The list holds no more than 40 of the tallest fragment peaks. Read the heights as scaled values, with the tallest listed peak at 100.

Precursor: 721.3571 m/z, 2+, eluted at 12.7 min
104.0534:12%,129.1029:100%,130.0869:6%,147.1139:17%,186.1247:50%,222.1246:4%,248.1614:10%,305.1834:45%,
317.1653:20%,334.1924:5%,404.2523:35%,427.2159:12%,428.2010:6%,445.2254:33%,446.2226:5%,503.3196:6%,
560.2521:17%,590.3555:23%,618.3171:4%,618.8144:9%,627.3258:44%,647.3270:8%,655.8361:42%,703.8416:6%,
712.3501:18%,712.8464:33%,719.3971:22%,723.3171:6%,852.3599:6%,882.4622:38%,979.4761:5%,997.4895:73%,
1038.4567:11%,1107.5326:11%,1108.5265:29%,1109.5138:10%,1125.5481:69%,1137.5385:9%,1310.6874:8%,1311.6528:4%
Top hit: MGKQDYESVVGTK (firm)
Chemical formula: C61H100N16O22S | Precursor error: +5.4 ppm | Matched intensity: 95% | Bonds covered: 12 of 12 | Measured neutral mass: 1440.700 Da | Stretches of unproven order: none
Fragment matches:
104.05 imm. M
129.10 y1-H2O
130.09 y1-NH3
147.11 y1
186.12 internal-GK
248.16 y2
305.18 y3
317.17 b3
404.25 y4
427.22 b4-H2O
428.20 b4-NH3
445.23 b4
503.32 y5
560.25 b5
590.36 y6
618.32 y11-H2O²⁺
618.81 y11-NH3²⁺
627.33 y11²⁺
647.33 y12-NH3²⁺
655.84 y12²⁺
712.35 precursor-H2O²⁺
712.85 precursor-NH3²⁺
719.40 y7
723.32 b6
852.36 b7
882.46 y8
979.48 y9-H2O
997.49 y9
1038.46 b9
1107.53 y10-H2O
1108.53 y10-NH3
1125.55 y10
1137.54 b10

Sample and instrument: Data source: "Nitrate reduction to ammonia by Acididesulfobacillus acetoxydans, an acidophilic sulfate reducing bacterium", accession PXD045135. The sample derives from Acididesulfobacillus acetoxydans. Acididesulfobacillus acetoxydans, an acidophilic sulfate reducer, was grown with nitrate or sulfate as electron acceptor to find enzymes of dissimilatory nitrate reduction to ammonium. Comparative proteomics of four biological replicates per condition was performed. Sample conditions: strain: DSM 29876; material: cells; medium: anoxic basal medium with glycerol and yeast extract; time: mid-exponential phase; treatment: sulfate as electron acceptor (20 mM sulfate). Proteolysis was carried out with trypsin. Spectra were recorded on Orbitrap Exploris 480 using HCD fragmentation.